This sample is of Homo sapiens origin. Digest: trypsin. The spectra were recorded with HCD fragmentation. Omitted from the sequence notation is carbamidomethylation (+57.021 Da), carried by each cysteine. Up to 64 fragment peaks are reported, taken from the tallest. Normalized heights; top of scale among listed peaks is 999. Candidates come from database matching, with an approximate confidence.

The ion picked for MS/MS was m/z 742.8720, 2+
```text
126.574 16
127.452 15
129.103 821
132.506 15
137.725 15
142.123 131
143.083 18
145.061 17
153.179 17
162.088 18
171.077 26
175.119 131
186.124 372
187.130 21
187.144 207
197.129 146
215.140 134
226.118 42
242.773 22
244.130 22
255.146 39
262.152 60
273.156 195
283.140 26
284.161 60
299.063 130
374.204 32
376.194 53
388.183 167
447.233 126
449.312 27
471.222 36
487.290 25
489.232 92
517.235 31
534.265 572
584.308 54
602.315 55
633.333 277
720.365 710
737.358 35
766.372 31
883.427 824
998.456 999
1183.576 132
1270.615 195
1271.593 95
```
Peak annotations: 998.456: y9 | 883.427: y8 | 720.365: y7 | 534.265: y5 | 186.124: int. GK | 633.333: y6 | 187.144: a2 | 273.156: int. SGK | 1270.615: y12 | 388.183: int. SGKD | 197.129: b2-H2O | 215.140: b2 | 1183.576: y11 | 175.119: y1 | 447.233: y4 | 262.152: y2 | 284.161: b3-H2O | 602.315: b6 | 584.308: b6-H2O | 376.194: y3 | 255.146: int. SGK-H2O | 374.204: int. TSGK | 517.235: y5-NH3 | 487.290: b5 | 244.130: int. KD | 145.061: int. SG
First choice: ITSGKDYSVSANSR
P(correct): 0.99
Mods: none | Calculated monoisotopic mass: 1483.7267 Da | Matched intensity: 77% | Protein match: L-lactate dehydrogenase C chain (LDHC, P07864) | Location: 77-90 | Order not shown by the fragments: I1-T2, G4-K5